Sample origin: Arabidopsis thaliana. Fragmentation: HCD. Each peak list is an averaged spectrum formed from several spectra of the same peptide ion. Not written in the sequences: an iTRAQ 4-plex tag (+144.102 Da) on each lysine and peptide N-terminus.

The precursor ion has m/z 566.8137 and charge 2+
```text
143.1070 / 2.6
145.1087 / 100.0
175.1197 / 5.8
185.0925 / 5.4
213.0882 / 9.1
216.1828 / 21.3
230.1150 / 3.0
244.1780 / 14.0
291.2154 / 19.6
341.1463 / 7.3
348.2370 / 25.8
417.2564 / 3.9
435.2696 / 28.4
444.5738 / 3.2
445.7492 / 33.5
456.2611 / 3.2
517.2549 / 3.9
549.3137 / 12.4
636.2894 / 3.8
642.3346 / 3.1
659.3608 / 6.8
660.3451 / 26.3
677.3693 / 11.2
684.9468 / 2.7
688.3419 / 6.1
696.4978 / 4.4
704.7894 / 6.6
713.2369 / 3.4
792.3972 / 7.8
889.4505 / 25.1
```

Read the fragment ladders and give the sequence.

The precursor ion (m/z 566.8137, charge 2+) has a neutral mass of 1131.613 Da.

y ladder, read from the C-terminal end, beginning with water plus a proton (19.018):
y1 291.2154: +272.1976 = K(+144.10)
y2 348.2370: +57.0216 = G
y3 435.2696: +87.0326 = S
y4 549.3137: +114.0441 = N
y5 677.3693: +128.0556 = Q
y6 792.3972: +115.0279 = D
y7 889.4505: +97.0533 = P
The gap from the last y ion to the whole peptide (MH+) is 243.17, which corresponds to V with the terminal +144.10

b ions, from the N-terminus, starting at a proton (1.007):
b1 244.1780: +243.1707 = V with the terminal +144.10
b3 456.2611: +212.0831 = maybe D + P; order not shown

Record: peptide VPDQNSGK, matched; mass 1131.613 Da, calculated.

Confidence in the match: 99%
Ion assignments:
whole tag 145.1087
internal PD-CO 185.0925
internal PD 213.0882
a1 216.1828
b1 244.1780
y1 291.2154
internal PDQ 341.1463
y2 348.2370
y3-H2O 417.2564
y3 435.2696
b3 456.2611
y4 549.3137
y5-H2O 659.3608
y5-NH3 660.3451
y5 677.3693
y6 792.3972
y7 889.4505